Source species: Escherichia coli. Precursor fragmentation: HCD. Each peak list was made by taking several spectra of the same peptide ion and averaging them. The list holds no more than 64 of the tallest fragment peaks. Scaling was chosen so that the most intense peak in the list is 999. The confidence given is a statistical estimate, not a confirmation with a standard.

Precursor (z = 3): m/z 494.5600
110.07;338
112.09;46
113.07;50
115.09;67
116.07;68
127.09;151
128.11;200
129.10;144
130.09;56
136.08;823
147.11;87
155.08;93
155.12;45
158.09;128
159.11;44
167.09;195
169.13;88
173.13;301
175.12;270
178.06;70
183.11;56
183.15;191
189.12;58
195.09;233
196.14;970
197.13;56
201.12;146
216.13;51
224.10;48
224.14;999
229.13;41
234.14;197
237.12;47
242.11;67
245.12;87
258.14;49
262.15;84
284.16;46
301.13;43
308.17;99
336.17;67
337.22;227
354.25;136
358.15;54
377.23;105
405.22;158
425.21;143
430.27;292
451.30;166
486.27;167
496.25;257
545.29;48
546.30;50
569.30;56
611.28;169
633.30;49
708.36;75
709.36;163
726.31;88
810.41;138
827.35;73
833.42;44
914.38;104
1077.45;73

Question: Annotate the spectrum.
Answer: 175.12 = y1 +R | 262.15 = y2 +S | 425.21 = y3 +Y | 496.25 = y4 +A | 611.28 = y5 +D | 726.31 = y6 +D | 827.35 = y7 +T | 914.38 = y8 +S | 1077.45 = y9 +Y | 405.22 = b4 | 158.09 = y1-NH3 | 245.12 = y2-NH3 | 183.15 = a2 | 377.23 = a4 | 308.17 = internal IGH | 358.15 = internal GHY | 110.07 = H immonium | 112.09 = R-NH3 immonium | 136.08 = Y immonium

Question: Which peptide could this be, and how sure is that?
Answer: PIGHYSTDDAYSR
Reliability: 0.99
Runners-up: none found

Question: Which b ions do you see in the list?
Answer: b4.